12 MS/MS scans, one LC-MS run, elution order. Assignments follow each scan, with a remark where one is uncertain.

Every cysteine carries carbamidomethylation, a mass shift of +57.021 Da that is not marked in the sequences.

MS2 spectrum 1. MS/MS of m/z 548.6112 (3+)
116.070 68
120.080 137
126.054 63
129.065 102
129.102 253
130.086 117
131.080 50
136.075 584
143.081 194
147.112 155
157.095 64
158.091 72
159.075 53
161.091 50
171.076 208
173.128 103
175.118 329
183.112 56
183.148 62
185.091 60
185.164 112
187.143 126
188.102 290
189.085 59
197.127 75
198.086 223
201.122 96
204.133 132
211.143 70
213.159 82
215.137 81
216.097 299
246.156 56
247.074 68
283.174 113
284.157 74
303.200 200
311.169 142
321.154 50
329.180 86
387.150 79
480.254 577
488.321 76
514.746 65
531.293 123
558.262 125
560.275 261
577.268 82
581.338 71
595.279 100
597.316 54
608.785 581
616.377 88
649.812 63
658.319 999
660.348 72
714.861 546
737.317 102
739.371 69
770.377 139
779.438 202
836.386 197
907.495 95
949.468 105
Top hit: NTIVTSYNRN(deam)FTGR
Confidence: probable
PTMs: deamidation on N10
Formula: C70H110N22O24
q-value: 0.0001
From protein: Aconitate hydratase, mitochondrial (Aco2, Q99KI0)
Peak assignments:
imm F	120.080
int(TG-CO)	131.080
imm Y	136.075
y1-NH3	158.091
int(TG)	159.075
int(TS-CO)	161.091
int(TS-H2O)	171.076
int(VT-CO)	173.128
y1	175.118
int(VT-H2O)	183.112
int(IV-CO)	185.164
int(TI-CO)	187.143
a2	188.102
int(TS)	189.085
int(TI-H2O)	197.127
b2-H2O	198.086
int(VT)	201.122
int(IV)	213.159
int(TI)	215.137
b2	216.097
b3-H2O	311.169
b3	329.180
y4	480.254
y8 2+	514.746
y9 2+	558.262
y5-H2O	577.268
y5	595.279
y10 2+	608.785
y11-NH3 2+	649.812
y11 2+	658.319
y12 2+	714.861

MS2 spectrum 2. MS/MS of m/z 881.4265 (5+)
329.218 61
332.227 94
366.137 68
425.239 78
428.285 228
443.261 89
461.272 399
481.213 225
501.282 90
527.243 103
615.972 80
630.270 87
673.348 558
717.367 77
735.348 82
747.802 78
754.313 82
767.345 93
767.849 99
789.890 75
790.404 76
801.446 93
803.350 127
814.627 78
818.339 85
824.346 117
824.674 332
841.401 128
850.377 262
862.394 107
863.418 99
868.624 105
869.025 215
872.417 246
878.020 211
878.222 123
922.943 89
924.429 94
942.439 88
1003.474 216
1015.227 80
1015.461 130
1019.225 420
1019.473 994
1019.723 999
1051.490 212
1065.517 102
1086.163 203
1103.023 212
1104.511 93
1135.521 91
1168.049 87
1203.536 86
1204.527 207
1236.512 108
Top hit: VTKPDLVHQEAVDKEESYESSGEHESLTM(ox)ESLKPDEGKK at M+1
Confidence: uncertain
Peak assignments:
b3	329.218
y3	332.227
y4-H2O	443.261
y4	461.272
y9 2+	501.282
y6	673.348
y14 2+	789.890
y7	801.446
y16 2+	922.943
y20 2+	1103.023

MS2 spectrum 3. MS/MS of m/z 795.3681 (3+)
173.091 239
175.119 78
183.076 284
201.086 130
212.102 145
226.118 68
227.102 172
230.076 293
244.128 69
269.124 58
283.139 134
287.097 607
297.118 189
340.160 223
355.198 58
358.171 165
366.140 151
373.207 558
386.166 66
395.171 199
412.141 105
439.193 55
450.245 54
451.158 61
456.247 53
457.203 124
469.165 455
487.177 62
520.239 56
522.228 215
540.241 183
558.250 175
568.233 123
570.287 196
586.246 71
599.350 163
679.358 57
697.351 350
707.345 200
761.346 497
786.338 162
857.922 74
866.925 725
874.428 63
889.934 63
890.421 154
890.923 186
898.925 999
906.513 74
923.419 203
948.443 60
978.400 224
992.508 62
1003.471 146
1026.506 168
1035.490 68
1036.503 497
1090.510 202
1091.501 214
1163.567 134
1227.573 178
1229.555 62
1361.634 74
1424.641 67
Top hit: EAGGN(deam)GVPGSSQLHSELPGSM(ox)PEK at M+2
Confidence: probable
PTMs: deamidation on N5 and oxidation on M21
Formula: C98H156N28O39S
From protein: Reticulon-3 (Rtn3, Q9ES97)
Peak assignments:
a2	173.091
b2-H2O	183.076
b2	201.086
int(PE)	227.102
int(GGN(deam))	230.076
int(GGN(deam)G)	287.097
b4-H2O	297.118
y3-H2O	355.198
y3	373.207
b5-H2O	412.141
y4-CH4SO	456.247
int(PGSSQ)	457.203
b6-H2O	469.165
b6	487.177
y4	520.239
a7	558.250
b7-H2O	568.233
int(PGSSQL)	570.287
b7	586.246
y7-CH4SO	697.351
y7	761.346
y17-CH4SO 2+	866.925
y8	874.428
y17 2+	898.925
b20-NH3 2+	923.419
y9	1003.471
y10-CH4SO	1026.506
y10	1090.510
y22 2+	1091.501
y11-CH4SO	1163.567
y11	1227.573

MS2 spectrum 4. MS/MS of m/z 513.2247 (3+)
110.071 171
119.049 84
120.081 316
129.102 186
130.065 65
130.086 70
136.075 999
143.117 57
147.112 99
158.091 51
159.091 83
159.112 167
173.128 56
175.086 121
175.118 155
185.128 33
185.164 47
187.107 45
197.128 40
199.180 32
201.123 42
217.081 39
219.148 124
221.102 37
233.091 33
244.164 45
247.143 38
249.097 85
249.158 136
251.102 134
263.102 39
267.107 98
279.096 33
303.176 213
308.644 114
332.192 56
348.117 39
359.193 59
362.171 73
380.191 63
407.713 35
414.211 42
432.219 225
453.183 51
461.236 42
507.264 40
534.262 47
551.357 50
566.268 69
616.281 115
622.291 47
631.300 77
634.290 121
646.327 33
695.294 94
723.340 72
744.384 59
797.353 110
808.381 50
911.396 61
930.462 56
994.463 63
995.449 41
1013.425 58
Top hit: VFDYSEYW(ox)EGAR
Confidence: probable
PTMs: oxidation on W8
Formula: C71H92N16O23
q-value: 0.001
Peak assignments:
imm F	120.081
imm Y	136.075
y1-NH3	158.091
imm W	159.091
y1	175.118
int(SE)	217.081
a2	219.148
int(YS-H2O)	233.091
b2	247.143
int(YS)	251.102
int(FD)	263.102
int(DY)	279.096
y3	303.176
y5-H2O 2+	308.644
b3	362.171
y4-H2O	414.211
y4	432.219
y5-H2O	616.281
y5	634.290
y6	797.353
y8	1013.425

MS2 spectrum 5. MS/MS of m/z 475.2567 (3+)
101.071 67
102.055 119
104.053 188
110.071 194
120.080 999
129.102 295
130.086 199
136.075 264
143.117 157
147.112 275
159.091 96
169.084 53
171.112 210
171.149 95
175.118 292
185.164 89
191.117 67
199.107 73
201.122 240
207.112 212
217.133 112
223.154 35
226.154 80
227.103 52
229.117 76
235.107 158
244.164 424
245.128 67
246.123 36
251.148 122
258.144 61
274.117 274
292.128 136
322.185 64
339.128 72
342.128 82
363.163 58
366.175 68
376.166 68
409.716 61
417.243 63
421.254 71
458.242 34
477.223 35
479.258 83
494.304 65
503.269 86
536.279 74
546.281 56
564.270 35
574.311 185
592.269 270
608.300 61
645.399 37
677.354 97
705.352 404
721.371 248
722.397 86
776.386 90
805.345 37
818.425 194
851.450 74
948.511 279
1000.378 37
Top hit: IGSFAPEDIHIPK
Confidence: secure
PTMs: none
Formula: C66H102N16O19
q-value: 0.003
From protein: Succinyl-CoA:3-ketoacid coenzyme A transferase 1, mitochondrial (Oxct1, Q9D0K2)
Peptide ends: one end was not made by the enzyme
Peak assignments:
imm E	102.055
imm H	110.071
imm F	120.080
y1-H2O	129.102
y1-NH3	130.086
a2	143.117
y1	147.112
b2	171.112
y2-H2O	226.154
y2	244.164
b3	258.144
int(GSF-H2O)	274.117
int(GSF)	292.128
int(PED)	342.128
int(GSFA)	363.163
int(DIH)	366.175
b5-H2O	458.242
int(DIHI)	479.258
y4	494.304
int(PEDIH)	592.269
int(PEDIHI)	705.352
y7	851.450
y8	948.511

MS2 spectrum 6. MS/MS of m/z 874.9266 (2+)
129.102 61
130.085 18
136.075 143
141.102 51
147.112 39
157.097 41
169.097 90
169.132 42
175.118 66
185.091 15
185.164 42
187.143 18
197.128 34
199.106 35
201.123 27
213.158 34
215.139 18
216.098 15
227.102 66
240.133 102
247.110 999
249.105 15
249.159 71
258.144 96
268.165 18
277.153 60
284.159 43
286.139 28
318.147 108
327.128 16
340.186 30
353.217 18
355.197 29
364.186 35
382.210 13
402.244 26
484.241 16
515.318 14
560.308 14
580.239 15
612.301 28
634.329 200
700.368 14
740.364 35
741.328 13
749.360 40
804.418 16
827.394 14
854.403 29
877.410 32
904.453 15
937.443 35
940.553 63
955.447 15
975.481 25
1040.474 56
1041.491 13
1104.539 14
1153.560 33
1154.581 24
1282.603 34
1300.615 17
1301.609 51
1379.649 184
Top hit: YLSPVSAEGAQGGTIAPM
Confidence: probable
PTMs: none
Formula: C76H121N19O26S
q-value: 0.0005
From protein: Methylcrotonoyl-CoA carboxylase subunit alpha, mitochondrial (Mccc1, Q99MR8)
Peptide ends: one end was not made by the enzyme
Peak assignments:
imm Y	136.075
int(AP-CO)	141.102
int(SP-CO)	157.097
int(AP)	169.097
int(PV-CO)	169.132
int(SP)	185.091
int(TI-CO)	187.143
int(PV)	197.128
int(LS)	201.123
int(TI)	215.139
int(GGT)	216.098
int(VSA-H2O)	240.133
y2	247.110
a2	249.159
int(VSA)	258.144
b2	277.153
int(SPV)	284.159
y3	318.147
int(PVSA)	355.197
b3	364.186
int(PVSAE)	484.241
b5	560.308
b7-H2O	700.368
y9-H2O	827.394
b9	904.453
b10	975.481
b14-H2O	1300.615
b14-NH3	1301.609

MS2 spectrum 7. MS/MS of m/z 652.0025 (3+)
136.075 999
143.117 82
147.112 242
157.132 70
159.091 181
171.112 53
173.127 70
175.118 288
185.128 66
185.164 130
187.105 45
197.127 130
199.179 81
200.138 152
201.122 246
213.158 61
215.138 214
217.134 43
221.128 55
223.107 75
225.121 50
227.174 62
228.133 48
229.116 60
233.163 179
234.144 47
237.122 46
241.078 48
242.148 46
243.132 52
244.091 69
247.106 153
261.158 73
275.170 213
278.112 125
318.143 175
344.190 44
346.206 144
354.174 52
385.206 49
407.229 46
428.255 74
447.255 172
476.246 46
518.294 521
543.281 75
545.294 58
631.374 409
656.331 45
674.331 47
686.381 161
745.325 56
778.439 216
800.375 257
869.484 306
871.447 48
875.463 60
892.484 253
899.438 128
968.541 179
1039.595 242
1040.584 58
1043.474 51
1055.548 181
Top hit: AKDIN(deam)QEVYNFLATAGAK
Confidence: probable
Other possibilities: AKDINQ(deam)EVYNFLATAGAK (outside chance)
PTMs: deamidation on N5
Formula: C87H136N22O29
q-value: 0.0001
From protein: Aconitate hydratase, mitochondrial (Aco2, Q99KI0)
Peak assignments for the first candidate:
imm Y	136.075
y1	147.112
int(LA-CO)	157.132
int(LA)	185.128
b2	200.138
y2-NH3	201.122
int(DI)	229.116
int(FL-CO)	233.163
int(N(deam)Q)	244.091
int(FL)	261.158
y3	275.170
int(YN)	278.112
y4	346.206
b4	428.255
y5	447.255
y6	518.294
b5	543.281
y7	631.374
y8	778.439
b7	800.375
a8	871.447
y9-NH3	875.463
y9	892.484
b8	899.438
y10	1055.548

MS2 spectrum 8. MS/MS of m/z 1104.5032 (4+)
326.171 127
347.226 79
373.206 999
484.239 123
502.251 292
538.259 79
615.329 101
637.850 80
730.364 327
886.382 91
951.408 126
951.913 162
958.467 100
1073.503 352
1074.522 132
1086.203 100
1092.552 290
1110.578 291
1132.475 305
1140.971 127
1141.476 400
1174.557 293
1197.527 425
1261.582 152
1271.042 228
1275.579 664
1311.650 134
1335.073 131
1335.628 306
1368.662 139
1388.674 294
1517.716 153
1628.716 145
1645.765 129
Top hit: KPQSYEDHIESQSEDQYSELFQVQEITTDDIDLEPEK at M+2
Confidence: favoured
Other possibilities: KPQSYEDHIESQSEDQYSELFQ(deam)VQEITTDDIDLEPEK at M+1 (outside chance); KPQSYEDHIESQSEDQYSELFQVQ(deam)EITTDDIDLEPEK at M+1 (outside chance)
From protein: DmX-like protein 2 (Dmxl2, Q8BPN8)
Peak assignments for the first candidate:
y3	373.206
y4-H2O	484.239
y4	502.251
y5	615.329
y6	730.364
b16 2+	951.408
b16 2+ M+1	951.913
y8	958.467
y9	1073.503
b19-NH3 2+	1132.475
b19 2+	1140.971
b19 2+ M+1	1141.476
y10	1174.557
b20 2+	1197.527
b21 2+	1271.042
y11	1275.579
y22-H2O 2+	1311.650
b22 2+	1335.073
y12	1388.674
y13	1517.716
y14	1645.765

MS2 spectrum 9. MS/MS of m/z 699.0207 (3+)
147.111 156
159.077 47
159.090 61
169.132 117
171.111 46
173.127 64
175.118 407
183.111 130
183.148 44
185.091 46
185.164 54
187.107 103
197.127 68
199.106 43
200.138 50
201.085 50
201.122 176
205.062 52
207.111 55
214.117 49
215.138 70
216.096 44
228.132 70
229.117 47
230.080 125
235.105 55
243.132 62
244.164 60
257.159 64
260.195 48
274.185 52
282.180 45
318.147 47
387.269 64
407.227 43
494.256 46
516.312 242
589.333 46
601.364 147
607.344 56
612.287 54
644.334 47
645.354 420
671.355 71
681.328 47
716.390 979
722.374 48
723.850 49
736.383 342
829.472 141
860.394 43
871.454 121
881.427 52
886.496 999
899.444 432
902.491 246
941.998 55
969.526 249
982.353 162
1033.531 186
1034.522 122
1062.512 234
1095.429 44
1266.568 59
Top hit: TK(me)YSLEYYM(ox)GLAEELVR
Confidence: probable
PTMs: methylation on K2 and oxidation on M9
Formula: C95H147N21O30S
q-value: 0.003
Peak assignments:
int(GL)	171.111
int(SL-CO)	173.127
y1	175.118
int(SL-H2O)	183.111
int(AE)	201.085
int(SL)	201.122
int(M(ox)G)	205.062
int(LE-CO)	215.138
int(LE)	243.132
b2	244.164
y2-NH3	257.159
y2	274.185
int(M(ox)GL)	318.147
y3	387.269
b3	407.227
b4	494.256
y4	516.312
b5-H2O	589.333
b5	607.344
y5	645.354
b11-H2O 2+	681.328
y6	716.390
b6	736.383
y7	829.472
a7	871.454
b7-H2O	881.427
y8	886.496
b7	899.444
y9-CH4SO	969.526
y9	1033.531
b8	1062.512
b10	1266.568

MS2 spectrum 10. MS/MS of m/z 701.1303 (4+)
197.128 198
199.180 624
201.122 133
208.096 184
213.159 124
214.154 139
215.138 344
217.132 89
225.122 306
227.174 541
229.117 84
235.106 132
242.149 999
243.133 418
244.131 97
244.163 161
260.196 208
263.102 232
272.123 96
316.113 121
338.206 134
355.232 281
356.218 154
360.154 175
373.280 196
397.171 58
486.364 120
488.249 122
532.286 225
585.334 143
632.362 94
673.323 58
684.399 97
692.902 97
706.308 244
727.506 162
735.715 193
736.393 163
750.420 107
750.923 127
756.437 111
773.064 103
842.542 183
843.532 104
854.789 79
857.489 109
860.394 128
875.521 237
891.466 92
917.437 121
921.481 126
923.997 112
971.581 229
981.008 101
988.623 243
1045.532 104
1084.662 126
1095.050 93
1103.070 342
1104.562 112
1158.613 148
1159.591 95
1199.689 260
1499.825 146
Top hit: LQLLEPFDKW(diox)DGKDLEDLQILIK
Confidence: probable
PTMs: dioxidation on W10
Formula: C129H205N29O40
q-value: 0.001
From protein: Aconitate hydratase, mitochondrial (Aco2, Q99KI0)
Peak assignments:
int(LL-CO)	199.180
int(DL-CO)	201.122
a2	214.154
int(LE-CO)	215.138
b2-NH3	225.122
int(LL)	227.174
int(DL)	229.117
int(FD-CO)	235.106
b2	242.149
int(LE)	243.133
y2	260.196
int(FD)	263.102
b3-NH3	338.206
b3	355.232
int(LLE)	356.218
int(PFD)	360.154
y3	373.280
y4	486.364
int(PFDK)	488.249
y12-NH3 2+	684.399
y12 2+	692.902
y6	727.506
y18 3+	735.715
y13 2+	750.420
y13 2+ M+1	750.923
y7	842.542
y8	971.581
y16 2+	981.008
y17-H2O 2+	1045.532
y9	1084.662
y18 2+	1103.070
y10	1199.689
y13	1499.825

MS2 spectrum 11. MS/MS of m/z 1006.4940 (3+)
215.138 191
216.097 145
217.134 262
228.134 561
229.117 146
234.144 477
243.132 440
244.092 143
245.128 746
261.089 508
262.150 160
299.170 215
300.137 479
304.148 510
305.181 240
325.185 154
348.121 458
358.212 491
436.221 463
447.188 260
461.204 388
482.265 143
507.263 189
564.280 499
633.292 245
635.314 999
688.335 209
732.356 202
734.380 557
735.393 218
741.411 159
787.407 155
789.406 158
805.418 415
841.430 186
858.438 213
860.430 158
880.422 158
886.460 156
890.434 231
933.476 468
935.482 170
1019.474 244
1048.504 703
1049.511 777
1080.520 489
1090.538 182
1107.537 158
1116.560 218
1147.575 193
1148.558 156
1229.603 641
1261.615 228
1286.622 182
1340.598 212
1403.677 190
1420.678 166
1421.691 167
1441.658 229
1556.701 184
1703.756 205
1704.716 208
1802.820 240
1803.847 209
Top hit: VSMELGGLAPFIVFDSANVDQAVAGAMASK and a sodium ion in place of a proton (+21.982 Da), position not fixed by the fragments
Confidence: probable
From protein: Succinate-semialdehyde dehydrogenase, mitochondrial (Aldh5a1, Q8BWF0)
Peak assignments:
int(EL-CO)	215.138
int(DQ-CO)	216.097
int(LGG)	228.134
y2	234.144
int(EL)	243.132
int(DQ)	244.092
y5-H2O 2+	245.128
int(ME)	261.089
int(QAV)	299.170
b3-H2O	300.137
y3	305.181
int(SME)	348.121
int(PFI)	358.212
y4	436.221
b4	447.188
int(SMEL)	461.204
y5	507.263
y6	564.280
y7	635.314
y8	734.380
b8	787.407
y9	805.418
b9	858.438
y10	933.476
y11	1048.504
y11 M+1	1049.511
y21 2+	1080.520
y22-NH3 2+	1107.537
y12	1147.575
y25 2+	1229.603
y13	1261.615
y16	1556.701
y17	1703.756
y18	1802.820

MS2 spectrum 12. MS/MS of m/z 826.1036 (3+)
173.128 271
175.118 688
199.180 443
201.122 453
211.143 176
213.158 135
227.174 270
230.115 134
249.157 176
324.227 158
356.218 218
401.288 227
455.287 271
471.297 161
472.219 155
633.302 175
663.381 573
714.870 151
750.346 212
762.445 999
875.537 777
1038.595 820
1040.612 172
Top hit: LIEVLDDPAEDNLYLVFDLLR at M+1
Confidence: favoured
Other possibilities: LIEVLDDPAEDN(deam)LYLVFDLLR (outside chance)
From protein: Calcium/calmodulin-dependent protein kinase kinase 1 (Camkk1, Q8VBY2)
Peak assignments for the first candidate:
y1	175.118
a2	199.180
int(VL)	213.158
b2	227.174
b3	356.218
y3	401.288
b4	455.287
y5	663.381
y6	762.445
y7	875.537
y8	1038.595

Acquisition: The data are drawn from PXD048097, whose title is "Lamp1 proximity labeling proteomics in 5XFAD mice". Material from Mus musculus was analysed. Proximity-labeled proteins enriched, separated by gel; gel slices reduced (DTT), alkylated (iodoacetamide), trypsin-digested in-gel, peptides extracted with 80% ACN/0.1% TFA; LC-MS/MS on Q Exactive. The sample: treatment: proximity labeling with Lamp1 bait. The sample was digested using trypsin. Which instrument and fragmentation? Q Exactive and HCD.